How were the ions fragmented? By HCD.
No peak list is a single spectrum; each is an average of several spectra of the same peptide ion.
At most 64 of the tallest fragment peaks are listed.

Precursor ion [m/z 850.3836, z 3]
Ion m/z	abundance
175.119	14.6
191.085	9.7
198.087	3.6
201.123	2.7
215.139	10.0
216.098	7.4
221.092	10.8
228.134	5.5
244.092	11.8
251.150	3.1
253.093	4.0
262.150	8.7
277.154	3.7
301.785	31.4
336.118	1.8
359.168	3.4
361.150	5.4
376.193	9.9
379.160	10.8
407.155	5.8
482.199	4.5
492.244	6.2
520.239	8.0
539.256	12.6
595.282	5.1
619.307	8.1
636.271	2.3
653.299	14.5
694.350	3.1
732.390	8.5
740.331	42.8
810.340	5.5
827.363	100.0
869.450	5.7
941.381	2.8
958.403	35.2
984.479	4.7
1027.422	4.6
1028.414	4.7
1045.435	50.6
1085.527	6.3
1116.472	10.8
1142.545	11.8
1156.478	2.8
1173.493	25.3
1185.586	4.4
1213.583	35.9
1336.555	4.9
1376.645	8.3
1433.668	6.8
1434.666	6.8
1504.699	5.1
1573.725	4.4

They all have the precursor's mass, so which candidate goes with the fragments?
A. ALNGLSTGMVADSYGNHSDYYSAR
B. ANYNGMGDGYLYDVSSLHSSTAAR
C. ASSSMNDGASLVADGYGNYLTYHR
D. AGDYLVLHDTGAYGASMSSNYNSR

Choice D, AGDYLVLHDTGAYGASMSSNYNSR. The matched b and y ions number 2 for A, 2 for B, 1 for C and 25 for D.

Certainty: firm
Matched peaks: y1 (175.119); y2 (262.150); y3 (376.193); y4 (539.256); y5 (653.299); y6 (740.331); y7 (827.363); y8 (958.403); y9 (1045.435); y10 (1116.472); y11 (1173.493); y12 (1336.555); b3 (244.092); b4 (407.155); b5 (520.239); b6 (619.307); b7 (732.390); b8 (869.450); b9 (984.479); b10 (1085.527); b11 (1142.545); b12 (1213.583); b13 (1376.645); b14 (1433.668); b15 (1504.699); y3-NH3 (359.168); y5-NH3 (636.271); y7-NH3 (810.340); y8-NH3 (941.381); y9-H2O (1027.422); y9-NH3 (1028.414); b16-H2O (1573.725); a3 (216.098); a4 (379.160); a5 (492.244); a12 (1185.586); int(YG) (221.092); int(LH) (251.150); int(HD) (253.093); int(YL) (277.154); int(GDY) (336.118); b14 iso1 (1434.666)